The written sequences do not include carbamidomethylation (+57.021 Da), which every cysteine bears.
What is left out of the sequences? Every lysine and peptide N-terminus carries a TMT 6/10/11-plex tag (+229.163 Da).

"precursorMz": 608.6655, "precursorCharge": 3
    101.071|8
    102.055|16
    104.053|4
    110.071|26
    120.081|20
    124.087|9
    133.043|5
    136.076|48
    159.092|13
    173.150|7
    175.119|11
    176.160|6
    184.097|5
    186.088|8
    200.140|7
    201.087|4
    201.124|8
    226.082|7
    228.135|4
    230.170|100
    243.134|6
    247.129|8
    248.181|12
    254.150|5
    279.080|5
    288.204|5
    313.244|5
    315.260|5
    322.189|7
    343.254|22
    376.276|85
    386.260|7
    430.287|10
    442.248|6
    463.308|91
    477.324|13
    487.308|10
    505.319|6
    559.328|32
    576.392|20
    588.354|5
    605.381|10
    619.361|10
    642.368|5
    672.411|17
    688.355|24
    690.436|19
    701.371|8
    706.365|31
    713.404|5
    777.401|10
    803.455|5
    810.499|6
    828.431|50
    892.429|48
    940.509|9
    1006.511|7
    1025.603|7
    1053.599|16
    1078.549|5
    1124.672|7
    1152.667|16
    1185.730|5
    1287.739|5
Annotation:
102.055,imm E
104.053,imm M
200.140,int NL-CO
201.124,int LS
228.135,int NL
230.170,tag ion
243.134,int LE
315.260,a1
343.254,b1
376.276,y1
430.287,b2
463.308,y2
559.328,b3
576.392,y3
642.368,b4-CH4SO
688.355,b4-H2O
690.436,y4
706.365,b4
713.404,b5-CH4SO
777.401,b5
828.431,b6-CH4SO
892.429,b6
Sequence: LSEM[+15.9949]ADLENLSK
Match probability: 0.99
PTMs: oxidation on M4 | Monoisotopic mass: 1822.9752 Da | Precursor mass error: -0.3 ppm | Explained intensity: 60% | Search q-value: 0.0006 | Source protein: ABC-type organic anion transporter ABCA8 (ABCA8, O94911) | Location: 547-558 | Protein's organism: Homo sapiens | Measured neutral mass: 1822.975 Da | Residues the ladder does not order: L7-E8

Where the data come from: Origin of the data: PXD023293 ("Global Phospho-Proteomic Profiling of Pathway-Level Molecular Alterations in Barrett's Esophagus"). organism=Homo sapiens. Sample details: material: esophageal biopsy; multiplexed: Barrett's esophagus, paired adjacent normal and non-Barrett's control biopsies. The proteins had been digested by trypsin. Spectra were acquired on Q Exactive HF-X. Peaks come from MaxQuant's processed lists, in which most multiply charged fragments are given as 1+.